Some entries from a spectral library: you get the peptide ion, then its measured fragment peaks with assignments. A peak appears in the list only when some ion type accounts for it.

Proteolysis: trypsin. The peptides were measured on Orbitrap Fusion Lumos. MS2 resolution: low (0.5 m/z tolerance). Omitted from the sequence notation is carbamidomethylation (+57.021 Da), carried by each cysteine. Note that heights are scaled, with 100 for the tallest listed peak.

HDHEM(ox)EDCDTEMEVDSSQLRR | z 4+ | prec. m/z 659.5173
110.17	25	Imm-H
175.08	44	y1
373.97	43	y6++
398.41	32	b6++
480.84	25	y8++
519.32	42	b4
545.24	33	y9++
610.81	99	y10++
644.14	25	b10++
675.38	100	y11++
725.99	76	y12++
783.32	29	y13++
844.38	26	y7-NH3
863.50	40	y14++
912.17	24	y15-H2O++
Confidence in the match: 99%

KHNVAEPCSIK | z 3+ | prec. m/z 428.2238
110.16	36	Imm-H
129.09	83	y1-H2O
147.12	36	y1
240.41	27	b4++
249.14	16	b2-NH3
302.96	48	y5++
347.20	45	y3
462.21	16	b4-NH3
507.21	36	y4
550.25	32	b5
604.30	100	y5
679.33	18	b6
Confidence in the match: 99%

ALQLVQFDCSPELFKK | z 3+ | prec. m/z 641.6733
120.14	25	Imm-F
129.13	30	y1-H2O
147.15	14	y1
157.23	100	a2
185.13	44	b2
275.22	13	y2
313.21	32	b3
381.30	12	y6++
422.43	15	y3
535.36	12	y4
761.43	39	y6
762.44	24	y6 M+1
848.41	18	y7
Confidence in the match: 99%

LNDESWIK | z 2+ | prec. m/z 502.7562
129.13	36	y1-H2O
147.08	48	y1
211.09	12	b2-NH3
228.15	23	b2
242.14	10	y2-H2O
260.20	100	y2
325.21	22	b3-H2O
429.16	20	y3-NH3
446.25	33	y3
472.05	11	b4
533.22	41	y4
542.15	12	b5-NH3
728.26	20	b6-NH3
745.25	7	b6
777.31	16	y6
874.36	60	y7-NH3
891.34	52	y7
Confidence in the match: 99%

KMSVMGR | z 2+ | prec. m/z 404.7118
104.01	5	Imm-M
157.13	2	y1-H2O
158.09	4	y1-NH3
175.14	11	y1
242.13	2	b2-H2O
243.12	5	b2-NH3
346.11	16	y3-NH3
363.13	11	y3
445.27	3	y4-NH3
462.21	9	y4
531.16	3	y5-H2O
532.23	4	y5-NH3
549.20	100	y5
662.34	7	y6-H2O
680.29	74	y6
681.25	4	y6 M+1
Confidence in the match: 99%

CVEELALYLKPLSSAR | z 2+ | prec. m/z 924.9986
133.05	12	a1
136.11	20	Imm-Y
175.13	23	y1
232.12	100	a2
260.07	51	b2
389.09	27	b3
518.25	26	b4
613.34	12	y6-NH3 or b5-H2O
630.31	69	y6
674.27	12	a6
702.36	14	b6
758.42	39	y7
759.28	14	y7 M+1
871.50	56	y8
Confidence in the match: 99%